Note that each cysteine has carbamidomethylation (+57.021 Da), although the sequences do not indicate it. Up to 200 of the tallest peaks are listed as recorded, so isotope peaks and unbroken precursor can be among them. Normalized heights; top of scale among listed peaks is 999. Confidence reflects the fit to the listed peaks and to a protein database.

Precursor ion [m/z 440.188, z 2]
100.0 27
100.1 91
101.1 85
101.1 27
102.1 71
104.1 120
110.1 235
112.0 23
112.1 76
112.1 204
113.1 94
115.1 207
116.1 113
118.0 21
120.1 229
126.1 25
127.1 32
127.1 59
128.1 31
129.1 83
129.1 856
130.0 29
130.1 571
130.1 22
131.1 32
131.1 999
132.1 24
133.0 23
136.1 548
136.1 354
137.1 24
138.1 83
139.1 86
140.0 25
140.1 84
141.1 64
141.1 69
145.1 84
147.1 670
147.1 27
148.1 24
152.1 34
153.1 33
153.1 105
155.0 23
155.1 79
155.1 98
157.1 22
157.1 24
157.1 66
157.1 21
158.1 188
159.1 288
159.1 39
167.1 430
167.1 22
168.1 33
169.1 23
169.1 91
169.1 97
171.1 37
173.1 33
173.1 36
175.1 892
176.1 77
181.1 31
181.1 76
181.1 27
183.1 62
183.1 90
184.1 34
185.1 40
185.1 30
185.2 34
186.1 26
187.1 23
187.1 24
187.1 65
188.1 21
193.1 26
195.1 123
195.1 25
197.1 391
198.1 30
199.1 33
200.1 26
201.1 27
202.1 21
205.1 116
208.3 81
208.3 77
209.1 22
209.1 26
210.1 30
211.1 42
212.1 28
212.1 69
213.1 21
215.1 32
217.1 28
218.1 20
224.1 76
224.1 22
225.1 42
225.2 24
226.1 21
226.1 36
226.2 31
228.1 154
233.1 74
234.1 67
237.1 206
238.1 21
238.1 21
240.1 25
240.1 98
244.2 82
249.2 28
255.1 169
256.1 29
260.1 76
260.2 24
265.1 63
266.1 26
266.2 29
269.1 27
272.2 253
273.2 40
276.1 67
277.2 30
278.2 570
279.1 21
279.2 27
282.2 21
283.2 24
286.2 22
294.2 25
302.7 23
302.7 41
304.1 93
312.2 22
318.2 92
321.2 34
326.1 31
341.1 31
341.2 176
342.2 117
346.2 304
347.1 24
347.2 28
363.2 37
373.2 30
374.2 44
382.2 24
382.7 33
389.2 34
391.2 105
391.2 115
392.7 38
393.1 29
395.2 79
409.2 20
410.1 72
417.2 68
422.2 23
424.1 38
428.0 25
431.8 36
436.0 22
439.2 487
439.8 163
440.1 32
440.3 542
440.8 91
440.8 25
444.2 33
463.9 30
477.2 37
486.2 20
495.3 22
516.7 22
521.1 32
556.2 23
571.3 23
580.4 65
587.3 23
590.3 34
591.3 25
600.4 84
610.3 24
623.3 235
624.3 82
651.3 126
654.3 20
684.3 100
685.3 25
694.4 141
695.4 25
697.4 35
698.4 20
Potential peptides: no reliable match

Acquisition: The sample was sourced from Neurospora crassa. The sample: strain: FGSC 2489; genotype: wild type; medium: Vogel's salts, pre-grown on 2% sucrose; treatment: cellobiose; dose: 0.5%; time: 2 minute; extract: IMAC phosphopeptide enrichment. The instrument was Q Exactive. Expect fragment mass errors of up to 0.5 m/z.